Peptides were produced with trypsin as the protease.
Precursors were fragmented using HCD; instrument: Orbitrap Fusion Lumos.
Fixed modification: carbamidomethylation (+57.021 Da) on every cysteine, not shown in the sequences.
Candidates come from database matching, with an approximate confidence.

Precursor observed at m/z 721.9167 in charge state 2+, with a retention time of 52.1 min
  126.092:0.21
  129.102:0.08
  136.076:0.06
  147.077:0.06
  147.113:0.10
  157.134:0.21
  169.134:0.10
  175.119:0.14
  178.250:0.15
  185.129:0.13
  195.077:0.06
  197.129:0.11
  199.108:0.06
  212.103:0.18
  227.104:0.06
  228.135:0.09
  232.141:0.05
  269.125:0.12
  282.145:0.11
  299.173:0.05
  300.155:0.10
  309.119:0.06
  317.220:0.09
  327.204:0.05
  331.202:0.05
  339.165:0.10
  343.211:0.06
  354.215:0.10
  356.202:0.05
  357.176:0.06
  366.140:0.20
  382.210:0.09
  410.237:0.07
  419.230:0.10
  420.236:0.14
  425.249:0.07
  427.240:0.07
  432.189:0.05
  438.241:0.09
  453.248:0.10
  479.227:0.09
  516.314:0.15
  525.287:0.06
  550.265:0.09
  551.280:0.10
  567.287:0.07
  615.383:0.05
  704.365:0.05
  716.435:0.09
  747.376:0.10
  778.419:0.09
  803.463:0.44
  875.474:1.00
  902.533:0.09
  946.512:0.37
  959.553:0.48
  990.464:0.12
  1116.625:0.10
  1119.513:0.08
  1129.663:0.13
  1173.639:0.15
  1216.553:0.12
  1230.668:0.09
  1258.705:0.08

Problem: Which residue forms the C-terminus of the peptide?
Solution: Lysine, symbol K.

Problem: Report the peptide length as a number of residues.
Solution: 14 residues.

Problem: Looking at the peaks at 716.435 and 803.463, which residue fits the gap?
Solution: Gap of 87.028 observed, consistent with residue mass 87.032 for serine (S).

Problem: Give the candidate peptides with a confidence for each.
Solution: ALEK(+42.01)GVSTVAQAVK (prob. 90%)

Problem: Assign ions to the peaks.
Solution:
m/z 126.092: K(ac)-NH3 immonium
m/z 129.102: y(1)-H2O
m/z 147.113: y(1)
m/z 157.134: a(2)
m/z 185.129: b(2)
m/z 299.173: VAQ internal
m/z 317.220: y(3)
m/z 327.204: K(+42.01)GV internal
m/z 339.165: EK(+42.01)G-H2O internal
m/z 357.176: EK(+42.01)G internal
m/z 516.314: y(5)
m/z 615.383: y(6)
m/z 716.435: y(7)
m/z 803.463: y(8)
m/z 902.533: y(9)
m/z 959.553: y(10)
m/z 1129.663: y(11)
m/z 1258.705: y(12)

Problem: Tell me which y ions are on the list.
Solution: y1, y3, y5, y6, y7, y8, y9, y10, y11 and y12.

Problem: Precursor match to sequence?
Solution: Calculated m/z: 721.9143; error: +3.3 ppm.

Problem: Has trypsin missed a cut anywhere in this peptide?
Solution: The peptide contains none.

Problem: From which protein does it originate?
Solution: Chaperonin GroEL 1 (groEL1, Q2RL13), residues 15 to 28 (not unique: other genes encoding it, 1).